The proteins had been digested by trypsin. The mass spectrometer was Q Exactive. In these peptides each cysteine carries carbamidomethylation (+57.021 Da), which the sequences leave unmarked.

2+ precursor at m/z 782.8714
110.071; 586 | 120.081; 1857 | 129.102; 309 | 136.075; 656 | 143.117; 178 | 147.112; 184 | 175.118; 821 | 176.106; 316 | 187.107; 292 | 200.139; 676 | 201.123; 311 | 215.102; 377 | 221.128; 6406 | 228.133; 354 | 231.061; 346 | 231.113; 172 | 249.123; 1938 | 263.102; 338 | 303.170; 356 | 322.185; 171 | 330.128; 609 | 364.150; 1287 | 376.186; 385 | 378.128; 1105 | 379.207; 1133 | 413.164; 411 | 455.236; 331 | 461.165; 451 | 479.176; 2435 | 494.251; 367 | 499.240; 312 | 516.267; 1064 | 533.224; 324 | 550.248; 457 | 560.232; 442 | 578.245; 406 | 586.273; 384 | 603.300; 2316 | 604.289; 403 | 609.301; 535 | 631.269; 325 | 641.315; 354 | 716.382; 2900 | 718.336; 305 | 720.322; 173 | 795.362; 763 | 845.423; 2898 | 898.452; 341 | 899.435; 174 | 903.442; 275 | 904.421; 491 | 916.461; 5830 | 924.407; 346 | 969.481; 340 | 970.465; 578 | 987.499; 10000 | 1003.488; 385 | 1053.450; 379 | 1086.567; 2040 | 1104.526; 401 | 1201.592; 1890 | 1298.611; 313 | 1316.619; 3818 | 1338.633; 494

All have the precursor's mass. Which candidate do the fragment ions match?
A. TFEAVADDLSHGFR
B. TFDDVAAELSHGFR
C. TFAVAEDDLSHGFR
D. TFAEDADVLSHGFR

TFDDVAAELSHGFR, option B.

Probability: 99%
What each peak is:
987.499 y9
221.128 a2
916.461 y8
1316.619 y12
716.382 y6
845.423 y7
479.176 b4
603.300 y5
1086.567 y10
249.123 b2
1201.592 y11
120.081 immonium F
364.150 b3
379.207 y3
378.128 FDD internal
516.267 y4
175.118 y1
330.128 DDV internal
110.071 immonium H
970.465 y9-NH3
550.248 a5
461.165 b4-H2O
560.232 b5-H2O
578.245 b5
586.273 y5-NH3
215.102 DV internal
494.251 y9++
231.061 DD internal
898.452 y8-H2O
969.481 y9-H2O
263.102 FD internal
631.269 b6-H2O
1298.611 y12-H2O
499.240 y4-NH3
201.123 LS internal
187.107 DV-CO internal
899.435 y8-NH3
720.322 b7
231.113 b2-H2O
322.185 y2